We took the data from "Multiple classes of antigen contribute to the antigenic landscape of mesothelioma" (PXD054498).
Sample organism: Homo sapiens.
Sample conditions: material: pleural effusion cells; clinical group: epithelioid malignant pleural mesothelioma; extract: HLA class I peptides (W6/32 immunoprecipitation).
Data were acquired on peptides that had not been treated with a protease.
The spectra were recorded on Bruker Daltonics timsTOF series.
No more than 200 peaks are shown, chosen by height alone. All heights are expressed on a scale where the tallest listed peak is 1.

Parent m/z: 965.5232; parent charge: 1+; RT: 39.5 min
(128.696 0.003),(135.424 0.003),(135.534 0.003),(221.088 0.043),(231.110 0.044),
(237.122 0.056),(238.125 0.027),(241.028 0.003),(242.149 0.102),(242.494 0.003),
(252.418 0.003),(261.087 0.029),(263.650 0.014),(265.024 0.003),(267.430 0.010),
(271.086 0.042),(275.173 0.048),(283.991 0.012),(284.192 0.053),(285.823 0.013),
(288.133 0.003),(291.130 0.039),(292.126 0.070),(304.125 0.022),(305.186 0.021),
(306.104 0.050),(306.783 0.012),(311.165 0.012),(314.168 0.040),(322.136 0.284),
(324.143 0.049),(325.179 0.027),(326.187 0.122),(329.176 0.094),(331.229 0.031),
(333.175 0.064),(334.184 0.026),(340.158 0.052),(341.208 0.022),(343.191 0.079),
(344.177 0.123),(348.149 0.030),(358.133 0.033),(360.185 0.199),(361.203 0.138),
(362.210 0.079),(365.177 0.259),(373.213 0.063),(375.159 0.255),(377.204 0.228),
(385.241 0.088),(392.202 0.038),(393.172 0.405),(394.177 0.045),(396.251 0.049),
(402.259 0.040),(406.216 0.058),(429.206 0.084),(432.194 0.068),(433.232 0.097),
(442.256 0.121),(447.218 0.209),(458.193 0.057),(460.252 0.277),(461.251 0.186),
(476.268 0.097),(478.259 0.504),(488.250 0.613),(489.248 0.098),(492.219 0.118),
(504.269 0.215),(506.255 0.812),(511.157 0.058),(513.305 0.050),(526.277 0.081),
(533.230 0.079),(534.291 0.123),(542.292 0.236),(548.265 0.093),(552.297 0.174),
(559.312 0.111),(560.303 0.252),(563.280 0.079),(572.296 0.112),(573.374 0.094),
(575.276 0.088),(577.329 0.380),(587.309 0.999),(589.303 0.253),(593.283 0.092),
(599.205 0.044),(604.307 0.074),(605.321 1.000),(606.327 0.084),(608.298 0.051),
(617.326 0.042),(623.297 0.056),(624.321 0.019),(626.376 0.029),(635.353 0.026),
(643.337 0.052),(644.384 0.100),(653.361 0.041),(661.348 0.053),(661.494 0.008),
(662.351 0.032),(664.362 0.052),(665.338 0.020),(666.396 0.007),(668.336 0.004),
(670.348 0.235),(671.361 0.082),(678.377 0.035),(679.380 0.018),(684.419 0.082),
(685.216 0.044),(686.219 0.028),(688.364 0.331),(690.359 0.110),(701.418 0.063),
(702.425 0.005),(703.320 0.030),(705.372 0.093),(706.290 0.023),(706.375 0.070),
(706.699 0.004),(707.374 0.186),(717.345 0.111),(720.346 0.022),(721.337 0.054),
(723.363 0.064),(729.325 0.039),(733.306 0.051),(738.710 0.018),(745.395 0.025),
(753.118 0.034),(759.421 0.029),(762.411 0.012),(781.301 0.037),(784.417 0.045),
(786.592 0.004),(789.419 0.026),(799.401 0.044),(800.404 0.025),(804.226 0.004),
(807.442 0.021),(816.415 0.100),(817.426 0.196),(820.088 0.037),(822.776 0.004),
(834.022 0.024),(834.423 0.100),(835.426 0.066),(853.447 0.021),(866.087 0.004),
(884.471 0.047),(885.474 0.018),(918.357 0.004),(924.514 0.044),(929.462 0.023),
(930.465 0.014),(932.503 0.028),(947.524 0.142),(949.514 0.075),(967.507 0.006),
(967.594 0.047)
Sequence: TYGALVTQL [almost certain]
Error: -7.3 ppm | Share of listed intensity explained: 47% | Bonds covered: 6 of 8 | From protein: Trafficking protein particle complex subunit 3 (TRAPPC3, O43617) | Residues: 22-30 | Species: Homo sapiens | Neutral mass: 964.516 Da | Order not fixed by the main ion series: T1-Y2, T7-Q8
Marked peaks: b6 (605.321), b6-H2O (587.309), b5 (506.255), b5-H2O (488.250), a5 (478.259), b4 (393.172), a6 (577.329), b7-H2O (688.364), b3 (322.136), a4 (365.177), b4-H2O (375.159), y3 (361.203), y4-H2O (442.256), y2-H2O (242.149), b8-H2O (816.415), b8 (834.423), y6 (644.384), b5-H2O+i (489.248), int VTQ (329.176), int ALVT (385.241), b6+i (606.327), y3-H2O (343.191), int YGA (292.126), b8+i (835.426), y7 (701.418), a2 (237.122), int ALV (284.192), b4+i (394.177), int YG (221.088), y6-H2O (626.376), int VTQ-H2O (311.165), y7+i (702.425)